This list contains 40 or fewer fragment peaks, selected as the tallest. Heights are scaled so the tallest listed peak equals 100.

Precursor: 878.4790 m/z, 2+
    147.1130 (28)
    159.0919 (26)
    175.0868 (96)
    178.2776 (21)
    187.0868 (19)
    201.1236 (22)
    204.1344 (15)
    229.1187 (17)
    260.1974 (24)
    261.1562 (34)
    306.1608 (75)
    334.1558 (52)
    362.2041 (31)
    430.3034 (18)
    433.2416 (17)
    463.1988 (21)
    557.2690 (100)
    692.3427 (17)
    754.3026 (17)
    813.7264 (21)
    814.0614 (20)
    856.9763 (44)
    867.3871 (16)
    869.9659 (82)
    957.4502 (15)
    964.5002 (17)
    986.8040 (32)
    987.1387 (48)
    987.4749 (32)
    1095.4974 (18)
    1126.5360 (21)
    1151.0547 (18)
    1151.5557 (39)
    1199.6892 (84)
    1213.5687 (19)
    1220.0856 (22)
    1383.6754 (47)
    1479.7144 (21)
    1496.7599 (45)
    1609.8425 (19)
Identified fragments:
- 147.1130: y1 +K
- 260.1974: y2 +I
- 430.3034: y4 +GL
- 1199.6892: y11
- 557.2690: b4
- 1126.5360: b9
- 1213.5687: b10 +S
- 1383.6754: b12 +LG
- 692.3427: b12^2
- 1496.7599: b13 +L
- 1609.8425: b14 +I
- 867.3871: b7-17
- 869.9659: parent-17^2
- 201.1236: int. SL
- 229.1187: int. LD
Likeliest peptide: (carb)-ERLDPETLESLGLIK
Est. probability: 30%
Could also be: something else, 70%
Observed mass: 1754.943 Da

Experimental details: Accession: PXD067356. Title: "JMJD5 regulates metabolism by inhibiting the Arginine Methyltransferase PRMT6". Species in the dataset: Homo sapiens and Mus musculus. Proteins were proteolysed with trypsin. Mass spectrometer Orbitrap Fusion Lumos, fragmentation HCD.